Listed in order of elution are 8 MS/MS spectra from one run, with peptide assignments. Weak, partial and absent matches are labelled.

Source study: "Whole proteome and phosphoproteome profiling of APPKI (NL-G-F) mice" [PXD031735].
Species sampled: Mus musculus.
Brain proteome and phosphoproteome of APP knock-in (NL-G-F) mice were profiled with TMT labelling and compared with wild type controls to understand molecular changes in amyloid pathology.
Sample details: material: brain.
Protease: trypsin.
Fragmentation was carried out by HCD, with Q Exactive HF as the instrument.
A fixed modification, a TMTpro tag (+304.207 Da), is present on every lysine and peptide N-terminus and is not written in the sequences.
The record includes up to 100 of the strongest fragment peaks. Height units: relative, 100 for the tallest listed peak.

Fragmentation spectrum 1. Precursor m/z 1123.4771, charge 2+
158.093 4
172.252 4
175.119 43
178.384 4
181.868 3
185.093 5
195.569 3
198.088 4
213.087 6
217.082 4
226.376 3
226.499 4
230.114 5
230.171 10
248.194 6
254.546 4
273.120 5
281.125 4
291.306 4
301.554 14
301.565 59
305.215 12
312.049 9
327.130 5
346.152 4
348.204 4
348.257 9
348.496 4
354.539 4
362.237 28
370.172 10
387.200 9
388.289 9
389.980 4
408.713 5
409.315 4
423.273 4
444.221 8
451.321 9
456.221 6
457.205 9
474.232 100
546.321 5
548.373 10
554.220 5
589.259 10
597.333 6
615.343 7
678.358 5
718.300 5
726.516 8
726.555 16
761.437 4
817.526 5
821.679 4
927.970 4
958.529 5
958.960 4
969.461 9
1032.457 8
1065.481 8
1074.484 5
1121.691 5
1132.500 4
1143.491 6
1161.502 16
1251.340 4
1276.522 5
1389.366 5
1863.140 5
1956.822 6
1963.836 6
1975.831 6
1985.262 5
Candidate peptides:
- GPSS(ph)QEDESGGLEDSPDR: 98%
Explained intensity: 48%
Species: Mus musculus
Order taken from the database: P2-S3, S4-E6, S9-L12
Peak assignments:
474.232: y4
175.119: y1
362.237: b1
1161.502: y11
305.215: tag ion
370.172: y3-NH3
589.259: y5
457.205: y4-NH3
387.200: y3
1032.457: y10
615.343: b4-H3PO4
1143.491: y11-H2O
213.087: PD internal
456.221: y4-H2O
1956.822: b16
273.120: y2-NH3
546.321: b3
718.300: y6
1276.522: y12
1074.484: p-H3PO4++
185.093: PS internal
217.082: ES internal
158.093: y1-NH3

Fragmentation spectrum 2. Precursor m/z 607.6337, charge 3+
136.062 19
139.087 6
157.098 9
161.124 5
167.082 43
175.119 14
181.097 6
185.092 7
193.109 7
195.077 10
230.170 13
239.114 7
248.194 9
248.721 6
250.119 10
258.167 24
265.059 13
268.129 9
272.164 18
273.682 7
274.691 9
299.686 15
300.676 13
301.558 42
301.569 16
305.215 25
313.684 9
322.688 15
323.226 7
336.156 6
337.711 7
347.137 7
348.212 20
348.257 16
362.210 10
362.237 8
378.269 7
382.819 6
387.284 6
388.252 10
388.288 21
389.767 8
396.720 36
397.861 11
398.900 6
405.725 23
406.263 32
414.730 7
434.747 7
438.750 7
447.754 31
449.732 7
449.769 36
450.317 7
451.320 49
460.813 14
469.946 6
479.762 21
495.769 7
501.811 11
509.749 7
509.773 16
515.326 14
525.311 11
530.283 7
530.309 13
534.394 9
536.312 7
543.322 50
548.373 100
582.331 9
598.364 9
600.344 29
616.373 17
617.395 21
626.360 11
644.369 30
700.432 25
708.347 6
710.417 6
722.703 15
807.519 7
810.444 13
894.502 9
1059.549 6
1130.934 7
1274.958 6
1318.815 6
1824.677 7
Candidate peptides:
- THTPS(ph)PTS(ph)PK: 85%
- THTPSPT(ph)S(ph)PK: 5%
- THT(ph)PSPTS(ph)PK: 5%
The site of the modification is ambiguous.
Explained intensity: 35%
Species: Mus musculus
Order taken from the database: P4-S8
Peak assignments (top candidate):
548.373: y2
543.322: b2
451.320: y1
406.263: b1
644.369: b3
305.215: tag ion
405.725: b5-H3PO4++
617.395: y3-H3PO4
272.164: b2++
616.373: a3
322.688: b3++
515.326: a2
810.444: b5-H3PO4
626.360: b3-H2O
525.311: b2-H2O
362.210: b4-H2O++
274.691: y2++
313.684: b3-H2O++
378.269: a1

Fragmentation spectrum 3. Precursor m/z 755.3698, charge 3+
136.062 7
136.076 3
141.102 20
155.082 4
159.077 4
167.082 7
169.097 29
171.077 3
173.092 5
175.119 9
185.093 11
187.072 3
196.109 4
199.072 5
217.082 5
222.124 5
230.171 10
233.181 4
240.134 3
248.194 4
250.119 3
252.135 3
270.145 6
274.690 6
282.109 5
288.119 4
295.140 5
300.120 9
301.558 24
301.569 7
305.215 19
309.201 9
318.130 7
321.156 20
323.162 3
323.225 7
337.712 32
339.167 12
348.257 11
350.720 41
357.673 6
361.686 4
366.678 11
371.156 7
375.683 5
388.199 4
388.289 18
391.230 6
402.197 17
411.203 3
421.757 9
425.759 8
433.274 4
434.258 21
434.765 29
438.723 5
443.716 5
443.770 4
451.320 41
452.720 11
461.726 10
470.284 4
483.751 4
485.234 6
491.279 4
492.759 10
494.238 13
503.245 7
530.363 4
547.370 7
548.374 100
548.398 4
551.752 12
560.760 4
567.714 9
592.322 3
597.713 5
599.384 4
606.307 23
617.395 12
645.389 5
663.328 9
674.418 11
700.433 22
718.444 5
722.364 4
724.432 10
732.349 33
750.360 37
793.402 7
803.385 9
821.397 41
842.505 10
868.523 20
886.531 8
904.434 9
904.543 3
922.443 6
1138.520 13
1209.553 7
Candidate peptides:
- EGDGSATTDAAPATS(ph)PK: 98%
Explained intensity: 43%
Species: Mus musculus
Order taken from the database: T8-D9, P12-S15
Peak assignments:
548.374: y2
821.397: b6
451.320: y1
750.360: b5
732.349: b5-H2O
606.307: b3
434.258: b1
305.215: tag ion
1138.520: b9
617.395: y3-H3PO4
492.759: y6++
300.120: TTD-H2O internal
904.434: b7-H2O
803.385: b6-H2O
663.328: b4
309.201: y3-H3PO4++
886.531: y6-H3PO4
318.130: TTD internal
793.402: a6
1209.553: b10
270.145: PAT internal
274.690: y2++
922.443: b7
718.444: y4-H3PO4
530.363: y2-H2O
722.364: a5
288.119: TDA internal
483.751: y6-H2O++
491.279: b2
443.770: y6-H3PO4++
252.135: PAT-H2O internal
240.134: AAP internal

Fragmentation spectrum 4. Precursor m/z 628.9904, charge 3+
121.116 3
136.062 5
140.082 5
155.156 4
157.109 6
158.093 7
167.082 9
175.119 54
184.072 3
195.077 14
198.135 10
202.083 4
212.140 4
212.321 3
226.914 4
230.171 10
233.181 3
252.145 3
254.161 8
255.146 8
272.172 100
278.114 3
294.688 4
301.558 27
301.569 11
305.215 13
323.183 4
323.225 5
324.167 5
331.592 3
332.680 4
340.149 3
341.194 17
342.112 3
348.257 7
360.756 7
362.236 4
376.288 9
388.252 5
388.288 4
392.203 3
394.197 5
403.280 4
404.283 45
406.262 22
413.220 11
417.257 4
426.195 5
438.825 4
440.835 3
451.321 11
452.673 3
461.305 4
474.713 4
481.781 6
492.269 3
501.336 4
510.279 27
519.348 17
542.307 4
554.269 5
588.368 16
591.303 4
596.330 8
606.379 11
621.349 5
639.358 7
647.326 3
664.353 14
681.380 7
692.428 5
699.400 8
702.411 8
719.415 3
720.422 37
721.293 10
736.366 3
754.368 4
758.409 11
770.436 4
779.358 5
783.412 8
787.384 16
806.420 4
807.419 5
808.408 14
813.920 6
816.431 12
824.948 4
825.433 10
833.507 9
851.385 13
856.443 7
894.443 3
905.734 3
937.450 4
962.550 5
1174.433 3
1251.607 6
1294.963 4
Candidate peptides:
- TISNLEGSPSRS(ph)PR: 95%
Explained intensity: 45%
Species: Mus musculus
Order taken from the database: G7-S8, P9-S12
Peak assignments:
272.172: y2
175.119: y1
720.422: b4
406.262: b1
341.194: y3-H3PO4
519.348: b2
588.368: b3-H2O
305.215: tag ion
413.220: y8-H3PO4++
606.379: b3
758.409: b12-H3PO4++
825.433: y8-H3PO4
833.507: b5
702.411: b4-H2O
255.146: y2-NH3
596.330: p-H3PO4+++
254.161: y2-H2O
681.380: y6-H3PO4
158.093: y1-NH3
157.109: y1-H2O
692.428: a4
962.550: b6
779.358: y6
501.336: b2-H2O
591.303: y11-H3PO4++
202.083: SN internal
184.072: SN-H2O internal

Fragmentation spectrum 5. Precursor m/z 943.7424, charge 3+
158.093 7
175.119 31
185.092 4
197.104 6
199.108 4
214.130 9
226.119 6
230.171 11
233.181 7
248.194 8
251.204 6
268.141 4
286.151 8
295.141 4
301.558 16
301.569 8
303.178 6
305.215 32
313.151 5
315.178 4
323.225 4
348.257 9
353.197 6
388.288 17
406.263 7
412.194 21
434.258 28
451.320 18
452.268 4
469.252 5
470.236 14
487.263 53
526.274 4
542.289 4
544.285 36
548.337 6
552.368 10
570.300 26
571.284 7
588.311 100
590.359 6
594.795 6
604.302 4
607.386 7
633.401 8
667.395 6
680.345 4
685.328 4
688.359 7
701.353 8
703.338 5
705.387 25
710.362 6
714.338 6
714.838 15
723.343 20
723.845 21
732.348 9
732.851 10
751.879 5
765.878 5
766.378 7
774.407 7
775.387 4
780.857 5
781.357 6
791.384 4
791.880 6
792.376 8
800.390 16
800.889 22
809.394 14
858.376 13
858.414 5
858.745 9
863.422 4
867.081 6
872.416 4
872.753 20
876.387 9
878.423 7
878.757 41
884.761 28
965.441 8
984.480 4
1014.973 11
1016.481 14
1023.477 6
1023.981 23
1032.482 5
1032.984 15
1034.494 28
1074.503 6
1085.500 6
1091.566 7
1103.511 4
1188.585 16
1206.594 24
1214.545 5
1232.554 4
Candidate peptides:
- ERDS(ph)GLEDGRESPS(ph)FDTPSQR: 60%
- ERDS(ph)GLEDGRES(ph)PSFDTPSQR: 20%
- ERDS(ph)GLEDGRESPSFDT(ph)PSQR: 15%
The site of the modification is ambiguous.
Species: Mus musculus
Peak assignments (top candidate):
588.311: y5
487.263: y4
305.215: tag ion
175.119: y1
434.258: b1
570.300: y5-H2O
705.387: b3
723.845: y13-H3PO4++ isotope
723.343: y13-H3PO4++
1188.585: b8-H3PO4
470.236: y4-NH3
1016.481: y9-H3PO4
809.394: b12-H3PO4++
858.376: b12++
701.353: b10-H3PO4++
286.151: y2-NH3
774.407: b4-H3PO4
571.284: y5-NH3
688.359: b3-NH3
158.093: y1-NH3
766.378: b11-H3PO4++ isotope
406.263: a1
590.359: b2
594.795: b8-H3PO4++
781.357: y14-H3PO4++ isotope
353.197: b3++
303.178: y2
469.252: y4-H2O
765.878: b11-H3PO4++
313.151: PSQ internal
780.857: y14-H3PO4++
703.338: y6
1103.511: y10-H3PO4
685.328: y6-H2O
1232.554: y11-H3PO4
295.141: PSQ-H2O internal

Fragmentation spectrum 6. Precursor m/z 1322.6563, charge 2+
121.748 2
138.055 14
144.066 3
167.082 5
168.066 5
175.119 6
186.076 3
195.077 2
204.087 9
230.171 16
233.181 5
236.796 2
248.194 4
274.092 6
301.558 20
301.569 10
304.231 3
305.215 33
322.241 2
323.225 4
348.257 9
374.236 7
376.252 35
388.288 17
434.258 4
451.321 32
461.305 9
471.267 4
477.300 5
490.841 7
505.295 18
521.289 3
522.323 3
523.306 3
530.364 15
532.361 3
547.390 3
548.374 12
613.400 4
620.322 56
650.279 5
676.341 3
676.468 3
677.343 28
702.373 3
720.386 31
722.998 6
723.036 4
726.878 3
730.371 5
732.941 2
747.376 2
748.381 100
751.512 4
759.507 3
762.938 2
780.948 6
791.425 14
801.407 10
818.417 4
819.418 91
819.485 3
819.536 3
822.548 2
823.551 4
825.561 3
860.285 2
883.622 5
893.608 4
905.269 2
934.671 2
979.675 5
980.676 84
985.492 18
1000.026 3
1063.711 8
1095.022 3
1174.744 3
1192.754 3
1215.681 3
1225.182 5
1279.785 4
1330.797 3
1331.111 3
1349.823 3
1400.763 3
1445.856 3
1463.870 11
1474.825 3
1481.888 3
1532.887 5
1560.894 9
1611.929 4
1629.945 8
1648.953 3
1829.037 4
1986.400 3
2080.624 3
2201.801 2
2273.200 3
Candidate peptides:
- AEDGAAPS(ph)PSSET(ph)PKK: 98%
Explained intensity: 63%
Species: Mus musculus
Order taken from the database: P7-T13
Peak assignments:
748.381: b5
819.418: b6
980.676: y3
620.322: b3
376.252: b1
305.215: tag ion
451.321: y1
720.386: a5
677.343: b4
505.295: b2
985.492: b8-H3PO4
530.364: PK internal
791.425: a6
1463.870: y8-H3PO4
801.407: b6-H2O
348.257: a1
1063.711: y4-H3PO4
730.371: b5-H2O
477.300: a2
883.622: y2
1279.785: y6-H3PO4
1192.754: y5-H3PO4

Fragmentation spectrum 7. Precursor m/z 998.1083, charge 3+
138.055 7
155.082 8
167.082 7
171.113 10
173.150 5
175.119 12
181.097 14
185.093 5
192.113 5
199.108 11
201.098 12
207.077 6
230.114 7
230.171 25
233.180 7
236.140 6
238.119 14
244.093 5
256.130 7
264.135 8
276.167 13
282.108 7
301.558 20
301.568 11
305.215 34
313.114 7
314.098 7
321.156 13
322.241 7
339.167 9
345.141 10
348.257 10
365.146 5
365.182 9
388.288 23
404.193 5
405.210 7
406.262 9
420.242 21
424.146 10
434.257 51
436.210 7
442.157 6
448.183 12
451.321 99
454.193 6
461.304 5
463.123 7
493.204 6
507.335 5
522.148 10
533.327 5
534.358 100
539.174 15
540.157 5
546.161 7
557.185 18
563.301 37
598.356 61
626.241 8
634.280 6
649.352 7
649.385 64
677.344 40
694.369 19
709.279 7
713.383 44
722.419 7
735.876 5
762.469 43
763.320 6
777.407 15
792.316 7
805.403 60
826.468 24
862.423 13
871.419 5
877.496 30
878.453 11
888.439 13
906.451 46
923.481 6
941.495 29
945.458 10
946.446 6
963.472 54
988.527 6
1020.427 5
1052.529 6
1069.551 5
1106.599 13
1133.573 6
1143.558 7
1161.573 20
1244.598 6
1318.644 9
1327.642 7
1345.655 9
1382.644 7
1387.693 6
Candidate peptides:
- EENQTGPTTT(ph)PS(ph)DTQDLDM(ox)K: 55%
- EENQTGPTTT(ph)PSDT(ph)QDLDM(ox)K: 15%
- EENQTGPTT(ph)TPS(ph)DTQDLDM(ox)K: 10%
- EENQTGPTTTPS(ph)DT(ph)QDLDM(ox)K: 10%
The site of the modification is ambiguous.
Species: Mus musculus
Peak assignments (top candidate):
534.358: y2-CH4SO
451.321: y1
649.385: y3-CH4SO
598.356: y2
805.403: b4
963.472: b6
434.257: b1
906.451: b5
713.383: y3
762.469: y4-CH4SO
677.344: b3
563.301: b2
305.215: tag ion
877.496: y5-CH4SO
941.495: y5
826.468: y4
1161.573: b8
777.407: a4
238.119: TGP-H2O internal
181.097: PT-H2O internal
1106.599: y7-CH4SO
888.439: b5-H2O
878.453: a5
199.108: PT internal
945.458: b6-H2O
171.113: PT-CO internal
345.141: DTQ internal
1345.655: b10-H3PO4
406.262: a1
155.082: GP internal
1143.558: b8-H2O
256.130: TGP internal
649.352: a3
230.114: QT internal
923.481: y5-H2O
946.446: b6-NH3
1052.529: y6-NH3
1133.573: a8
244.093: EN internal
1069.551: y6

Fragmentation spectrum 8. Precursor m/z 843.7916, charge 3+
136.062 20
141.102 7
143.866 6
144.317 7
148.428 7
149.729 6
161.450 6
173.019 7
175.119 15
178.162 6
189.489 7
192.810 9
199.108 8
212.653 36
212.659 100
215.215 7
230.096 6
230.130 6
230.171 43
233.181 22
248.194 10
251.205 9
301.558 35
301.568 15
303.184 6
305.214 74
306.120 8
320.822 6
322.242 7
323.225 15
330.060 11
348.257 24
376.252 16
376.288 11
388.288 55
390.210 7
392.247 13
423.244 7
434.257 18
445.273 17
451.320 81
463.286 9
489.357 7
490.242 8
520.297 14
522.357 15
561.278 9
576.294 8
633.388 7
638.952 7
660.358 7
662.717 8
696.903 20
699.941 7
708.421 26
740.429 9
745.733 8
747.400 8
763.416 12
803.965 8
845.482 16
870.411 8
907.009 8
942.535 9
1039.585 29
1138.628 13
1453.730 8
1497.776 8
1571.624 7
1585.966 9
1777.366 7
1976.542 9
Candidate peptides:
- VETEKQS(ph)PPHGEAK: 95%
Explained intensity: 29%
Species: Mus musculus
Order taken from the database: V1-E4, K5-S7, G11-E12
Peak assignments:
451.320: y1
305.214: tag ion
1039.585: y7
708.421: y4
696.903: b7-H3PO4++
845.482: y5
522.357: y2
520.297: y7++
763.416: b4
376.288: a1
942.535: y6
633.388: y3-H2O
423.244: y5++